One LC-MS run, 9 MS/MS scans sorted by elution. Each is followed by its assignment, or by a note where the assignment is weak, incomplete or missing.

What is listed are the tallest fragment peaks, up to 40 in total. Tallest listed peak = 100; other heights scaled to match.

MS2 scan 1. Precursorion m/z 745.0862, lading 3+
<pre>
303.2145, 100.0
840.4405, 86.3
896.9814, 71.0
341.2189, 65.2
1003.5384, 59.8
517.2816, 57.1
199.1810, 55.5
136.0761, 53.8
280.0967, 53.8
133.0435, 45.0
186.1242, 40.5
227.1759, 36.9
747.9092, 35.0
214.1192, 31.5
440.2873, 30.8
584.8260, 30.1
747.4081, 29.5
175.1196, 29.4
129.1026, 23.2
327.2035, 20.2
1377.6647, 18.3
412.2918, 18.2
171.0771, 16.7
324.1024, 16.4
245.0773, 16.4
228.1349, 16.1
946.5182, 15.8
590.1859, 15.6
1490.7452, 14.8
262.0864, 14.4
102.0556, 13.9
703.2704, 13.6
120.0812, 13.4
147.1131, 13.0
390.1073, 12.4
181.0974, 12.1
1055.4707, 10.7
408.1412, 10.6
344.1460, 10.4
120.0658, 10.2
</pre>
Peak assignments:
303.2145  y2
840.4405  y15++
896.9814  y16++
341.2189  b3
1003.5384  y18++
199.1810  a2
186.1242  internal NV-CO
227.1759  b2
747.9092  y13++ isotope
214.1192  internal NV
440.2873  b4
584.8260  y10++
747.4081  y13++
175.1196  y1
327.2035  internal INV
412.2918  a4
245.0773  internal DE
228.1349  internal IN
946.5182  y17++
102.0556  immonium E
Ranking:
  IINVIGEPIDERGPIPTDKR picked at isotope +1 (prob. 90%)
Intensity explained: 65%; Precursor neutral mass: 2232.237 Da (M+1 peak); Order not shown by the fragments: G6-E7, P8-D10, E11-D18

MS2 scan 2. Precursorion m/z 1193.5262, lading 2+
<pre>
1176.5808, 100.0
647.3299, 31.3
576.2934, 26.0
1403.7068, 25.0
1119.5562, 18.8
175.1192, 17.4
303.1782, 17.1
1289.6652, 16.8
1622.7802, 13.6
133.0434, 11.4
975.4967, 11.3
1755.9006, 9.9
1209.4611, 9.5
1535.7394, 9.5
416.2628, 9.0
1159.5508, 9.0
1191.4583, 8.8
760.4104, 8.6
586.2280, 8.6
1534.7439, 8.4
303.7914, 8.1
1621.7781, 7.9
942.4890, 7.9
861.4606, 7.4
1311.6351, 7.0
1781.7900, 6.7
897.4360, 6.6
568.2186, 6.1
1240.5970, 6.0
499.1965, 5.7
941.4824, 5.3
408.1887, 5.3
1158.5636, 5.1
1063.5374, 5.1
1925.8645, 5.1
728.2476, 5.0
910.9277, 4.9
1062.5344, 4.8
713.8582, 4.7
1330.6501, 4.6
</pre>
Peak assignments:
1176.5808  y11
647.3299  y5
576.2934  y4
1403.7068  y13
1119.5562  y10
175.1192  y1
303.1782  y2
1289.6652  y12
1622.7802  y15 isotope
133.0434  immonium C(cam)
975.4967  y8
1209.4611  b11
416.2628  y3
1159.5508  y11-NH3
1191.4583  b11-H2O
760.4104  y6
586.2280  b6-H2O
1621.7781  y15
861.4606  y7
499.1965  b5-H2O
1158.5636  y11-H2O
1063.5374  y9 isotope
1925.8645  y18
1062.5344  y9
Ranking:
  EGIC[Carbamidomethyl]GSC[Carbamidomethyl]AM[Oxidation]NIGGSNTLAC[Carbamidomethyl]IQR picked at isotope +1 (prob. 99%)
Intensity explained: 78%; Precursor neutral mass: 2385.038 Da (M+1 peak); Order not shown by the fragments: E1-C4, G5-C7, A8-M9

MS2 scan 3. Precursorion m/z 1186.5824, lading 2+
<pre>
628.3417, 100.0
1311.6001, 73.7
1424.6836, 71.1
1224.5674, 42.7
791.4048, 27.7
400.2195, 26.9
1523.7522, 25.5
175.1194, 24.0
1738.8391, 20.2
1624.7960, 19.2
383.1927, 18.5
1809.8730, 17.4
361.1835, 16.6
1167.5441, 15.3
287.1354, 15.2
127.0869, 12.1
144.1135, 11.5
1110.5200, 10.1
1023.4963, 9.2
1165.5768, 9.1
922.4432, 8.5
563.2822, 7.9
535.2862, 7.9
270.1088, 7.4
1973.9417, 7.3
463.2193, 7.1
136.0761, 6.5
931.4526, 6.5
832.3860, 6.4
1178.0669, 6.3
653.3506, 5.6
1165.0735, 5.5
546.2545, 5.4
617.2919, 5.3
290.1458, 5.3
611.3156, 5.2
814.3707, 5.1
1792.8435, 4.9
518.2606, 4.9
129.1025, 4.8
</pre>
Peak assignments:
628.3417  y6
1311.6001  y13
1424.6836  y14
1224.5674  y12
791.4048  y7
400.2195  b3
1523.7522  y15
175.1194  y1
1738.8391  y17
1624.7960  y16
383.1927  b3-NH3
1809.8730  y18
361.1835  y3
1167.5441  y11
287.1354  b2
144.1135  a1
1110.5200  y10
1023.4963  y9
922.4432  y8
563.2822  b4
535.2862  a4
270.1088  b2-NH3
463.2193  internal DLYA
136.0761  immonium Y
931.4526  b8-NH3
832.3860  b7-NH3
1178.0669  precursor-NH3++
546.2545  b4-NH3
617.2919  b5-NH3
290.1458  y2
611.3156  y6-NH3
1792.8435  y18-NH3
Ranking:
  [Carbamyl]-KDLYANTVLSGGSTMYPGIADR (prob. 90%)
Intensity explained: 92%; Precursor neutral mass: 2371.150 Da; Order not shown by the fragments: K1-D2, P17-I19

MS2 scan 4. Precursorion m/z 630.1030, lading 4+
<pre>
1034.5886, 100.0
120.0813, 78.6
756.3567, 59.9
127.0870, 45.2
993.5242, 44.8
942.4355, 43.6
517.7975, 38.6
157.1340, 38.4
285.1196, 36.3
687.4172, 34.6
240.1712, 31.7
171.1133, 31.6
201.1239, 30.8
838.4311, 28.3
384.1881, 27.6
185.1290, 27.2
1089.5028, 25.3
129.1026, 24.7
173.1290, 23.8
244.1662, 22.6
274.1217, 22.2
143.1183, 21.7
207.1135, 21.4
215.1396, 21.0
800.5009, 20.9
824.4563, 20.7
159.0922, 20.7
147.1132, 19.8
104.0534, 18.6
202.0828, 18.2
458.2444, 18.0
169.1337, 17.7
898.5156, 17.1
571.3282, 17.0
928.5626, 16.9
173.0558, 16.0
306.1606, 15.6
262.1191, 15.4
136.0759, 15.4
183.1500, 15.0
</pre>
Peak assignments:
1034.5886  y9
517.7975  y9++
157.1340  a2
185.1290  b2
129.1026  y1-H2O
824.4563  y7
147.1132  y1
458.2444  b4
571.3282  b5
136.0759  immonium Y
Ranking:
  AIIC[Carbamidomethyl]IISNPVNSTVPIASEVYKK picked at isotope +1 (prob. 90%)
Intensity explained: 28%; Precursor neutral mass: 2516.383 Da (M+1 peak); Order not shown by the fragments: A1-I2, I3-C4, I6-V14, P15-I16, A17-K22

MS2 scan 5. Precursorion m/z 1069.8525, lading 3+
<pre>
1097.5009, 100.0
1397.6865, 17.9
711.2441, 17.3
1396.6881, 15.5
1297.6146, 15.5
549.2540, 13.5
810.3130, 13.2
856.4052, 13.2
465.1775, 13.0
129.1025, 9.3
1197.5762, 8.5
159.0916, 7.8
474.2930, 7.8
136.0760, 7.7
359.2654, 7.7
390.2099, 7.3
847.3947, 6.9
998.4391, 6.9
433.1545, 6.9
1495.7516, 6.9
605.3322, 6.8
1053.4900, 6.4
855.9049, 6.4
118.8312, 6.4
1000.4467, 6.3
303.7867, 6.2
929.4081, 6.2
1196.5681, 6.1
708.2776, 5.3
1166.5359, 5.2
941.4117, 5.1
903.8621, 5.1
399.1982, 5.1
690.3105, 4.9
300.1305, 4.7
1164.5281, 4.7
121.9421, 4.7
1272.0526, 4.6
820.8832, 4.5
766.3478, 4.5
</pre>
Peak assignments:
1097.5009  y9
1397.6865  y12 isotope
1396.6881  y12
1297.6146  y11
549.2540  y9++
856.4052  b16++
1197.5762  y10 isotope
136.0760  immonium Y
390.2099  y3
1495.7516  y13
1053.4900  b9
1000.4467  y8
929.4081  y7
1196.5681  y10
766.3478  y6
Ranking:
  M[Oxidation]KETAEAYLGSKVTDAVVTVPAYFNDSQR picked at isotope +1 (prob. 90%)
Intensity explained: 57%; Precursor neutral mass: 3206.536 Da (M+1 peak); Order not shown by the fragments: M1-L9, G10-A16, F24-D26, S27-R29

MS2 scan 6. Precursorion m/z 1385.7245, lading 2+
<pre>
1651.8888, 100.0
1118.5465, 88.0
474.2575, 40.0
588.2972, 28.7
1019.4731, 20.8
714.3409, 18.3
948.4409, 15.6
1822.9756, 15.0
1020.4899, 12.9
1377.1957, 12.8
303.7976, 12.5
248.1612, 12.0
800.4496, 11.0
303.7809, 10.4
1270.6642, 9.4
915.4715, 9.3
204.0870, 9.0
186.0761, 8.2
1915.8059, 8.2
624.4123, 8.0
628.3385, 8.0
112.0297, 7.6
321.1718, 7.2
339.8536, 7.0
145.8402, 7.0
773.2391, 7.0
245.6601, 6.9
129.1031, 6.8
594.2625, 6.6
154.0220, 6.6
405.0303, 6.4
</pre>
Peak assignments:
1651.8888  y15
1118.5465  b10
474.2575  y4
588.2972  y5
1019.4731  b9
714.3409  b6
948.4409  b8
248.1612  y2
800.4496  y7
915.4715  y8
129.1031  y1-H2O
Ranking:
  KQNLDDAYAVPANVLEIDVINPETK picked at isotope +1 (prob. 90%)
Intensity explained: 66%; Precursor neutral mass: 2769.434 Da (M+1 peak); Order not shown by the fragments: K1-D6, A7-Y8, P11-I17, V19-I20, P22-E23, T24-K25

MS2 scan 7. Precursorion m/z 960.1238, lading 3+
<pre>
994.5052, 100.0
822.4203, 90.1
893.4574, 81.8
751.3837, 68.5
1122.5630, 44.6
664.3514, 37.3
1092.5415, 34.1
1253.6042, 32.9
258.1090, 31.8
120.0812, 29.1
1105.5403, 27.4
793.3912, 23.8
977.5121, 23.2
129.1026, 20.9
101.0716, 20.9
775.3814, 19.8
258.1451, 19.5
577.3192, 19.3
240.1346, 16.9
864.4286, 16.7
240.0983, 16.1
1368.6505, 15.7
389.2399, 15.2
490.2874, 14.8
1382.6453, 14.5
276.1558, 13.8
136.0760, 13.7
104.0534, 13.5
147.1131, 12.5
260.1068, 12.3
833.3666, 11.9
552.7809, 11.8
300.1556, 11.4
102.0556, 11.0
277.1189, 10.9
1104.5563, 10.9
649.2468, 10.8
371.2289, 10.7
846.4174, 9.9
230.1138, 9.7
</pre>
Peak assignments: -
Ranking: no reliable match
Precursor neutral mass: 2877.350 Da

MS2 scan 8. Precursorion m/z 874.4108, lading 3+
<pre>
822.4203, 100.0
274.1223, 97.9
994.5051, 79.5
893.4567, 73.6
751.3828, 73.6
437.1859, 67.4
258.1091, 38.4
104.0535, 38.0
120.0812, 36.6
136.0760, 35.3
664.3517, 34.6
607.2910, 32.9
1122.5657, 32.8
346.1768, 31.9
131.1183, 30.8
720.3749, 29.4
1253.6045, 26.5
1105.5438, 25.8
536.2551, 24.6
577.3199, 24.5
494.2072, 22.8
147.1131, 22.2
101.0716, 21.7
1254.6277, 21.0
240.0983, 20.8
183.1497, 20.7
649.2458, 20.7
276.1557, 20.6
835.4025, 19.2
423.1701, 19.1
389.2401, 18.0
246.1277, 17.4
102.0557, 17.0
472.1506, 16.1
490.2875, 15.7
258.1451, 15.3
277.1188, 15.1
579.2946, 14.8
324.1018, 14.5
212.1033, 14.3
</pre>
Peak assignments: -
Ranking: none found
Precursor neutral mass: 2620.211 Da

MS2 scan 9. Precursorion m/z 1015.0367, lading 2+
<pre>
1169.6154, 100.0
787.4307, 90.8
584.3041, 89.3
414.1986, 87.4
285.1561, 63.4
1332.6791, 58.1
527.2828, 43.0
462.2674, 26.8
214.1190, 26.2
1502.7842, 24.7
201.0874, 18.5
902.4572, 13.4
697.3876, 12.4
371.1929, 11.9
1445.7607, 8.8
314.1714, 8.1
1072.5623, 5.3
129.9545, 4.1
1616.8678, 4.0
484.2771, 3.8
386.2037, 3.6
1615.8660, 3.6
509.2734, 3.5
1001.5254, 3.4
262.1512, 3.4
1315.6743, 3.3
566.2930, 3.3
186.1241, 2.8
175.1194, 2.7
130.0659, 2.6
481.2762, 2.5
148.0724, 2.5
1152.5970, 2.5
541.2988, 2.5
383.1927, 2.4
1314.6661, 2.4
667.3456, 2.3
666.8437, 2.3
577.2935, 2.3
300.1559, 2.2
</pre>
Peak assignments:
1169.6154  y11
787.4307  y7
584.3041  b6
414.1986  b4
285.1561  b3
1332.6791  y12
527.2828  b5
462.2674  y4
214.1190  b2
1502.7842  y14
201.0874  internal AE
902.4572  y8
697.3876  b7
371.1929  internal AELG
1445.7607  y13
314.1714  internal IAE
1072.5623  y10
1616.8678  y15 isotope
386.2037  a4
1615.8660  y15
509.2734  b5-H2O
1001.5254  y9
262.1512  y2
1315.6743  y12-H2O isotope
566.2930  b6-H2O
186.1241  a2
175.1194  y1
1152.5970  y11-NH3
383.1927  internal PAVD
1314.6661  y12-H2O
667.3456  y12++ isotope
666.8437  y12++
577.2935  y5
300.1559  internal ELG
Ranking:
  [Carbamyl]-GIAELGIYPAVDPLDSISR (prob. 90%)
Intensity explained: 98%; Precursor neutral mass: 2028.059 Da; Order not shown by the fragments: G1-I2, P13-L14, S16-I17

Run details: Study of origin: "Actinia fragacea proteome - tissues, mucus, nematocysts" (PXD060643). The sample under study is from Actinia fragacea. Sample conditions: extract: SDT buffer protein extract, trypsin digest. The protein sample was treated with trypsin for digestion. Mass spectrometer: Q Exactive HF. Fragmentation method: HCD.